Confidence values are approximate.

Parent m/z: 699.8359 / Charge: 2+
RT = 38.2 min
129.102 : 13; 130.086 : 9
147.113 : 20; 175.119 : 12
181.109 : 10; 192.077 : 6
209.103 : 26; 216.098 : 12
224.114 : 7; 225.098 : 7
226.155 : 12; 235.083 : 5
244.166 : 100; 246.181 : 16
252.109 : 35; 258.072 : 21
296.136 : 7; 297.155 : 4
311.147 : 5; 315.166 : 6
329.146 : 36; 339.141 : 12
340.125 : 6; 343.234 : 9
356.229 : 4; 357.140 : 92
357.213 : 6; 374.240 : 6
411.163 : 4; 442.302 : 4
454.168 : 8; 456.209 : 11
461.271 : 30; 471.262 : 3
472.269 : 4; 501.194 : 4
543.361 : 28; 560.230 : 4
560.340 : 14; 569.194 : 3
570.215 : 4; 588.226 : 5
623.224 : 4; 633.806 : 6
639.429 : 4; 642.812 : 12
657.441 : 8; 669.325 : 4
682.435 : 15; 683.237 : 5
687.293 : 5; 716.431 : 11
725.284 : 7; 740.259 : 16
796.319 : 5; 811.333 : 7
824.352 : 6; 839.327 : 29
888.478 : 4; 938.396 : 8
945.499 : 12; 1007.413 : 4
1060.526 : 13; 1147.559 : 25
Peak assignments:
147.113: y1 +K
246.181: y2 +V
374.240: y3 +Q
461.271: y4 +S
560.340: y5 +V
716.431: y7 +GV
888.478: y9 +GD
945.499: y10 +G
1060.526: y11 +D
1147.559: y12 +S
642.812: y13²⁺ +H
252.109: b2 +(carb)-AH
339.141: b3 +S
454.168: b4 +D
683.237: b7 +GGD
740.259: b8 +G
839.327: b9 +V
938.396: b10 +V
129.102: y1-H2O
130.086: y1-NH3
356.229: y3-H2O
357.213: y3-NH3
633.806: y13-H2O²⁺
411.163: b9-H2O²⁺
1007.413: b11-H2O
224.114: a2
311.147: a3
811.333: a9
297.155: VSQ-H2O internal
315.166: VSQ internal
329.146: GDGV internal
340.125: HSD internal
Match: (carb)-AHSDGGDGVVSQVK
Estimated confidence: secure
Monoisotopic mass: 1397.6535 Da | Intensity explained: 47% | Source protein: Contactin-1 (CNTN1, Q12860) | Location: 978-991 | Organism: Homo sapiens | Observed mass: 1397.657 Da | Order not shown by the fragments: G6-D7

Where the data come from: The biological material was derived from Homo sapiens. Experimental condition: clinical group: histologically normal; time: fetal; material: brain; extract: basic reversed-phase peptide fractionation; method: basic reversed-phase fractionation, LTQ Orbitrap Elite; fraction: 03. enzyme=trypsin. The fragmentation method was HCD.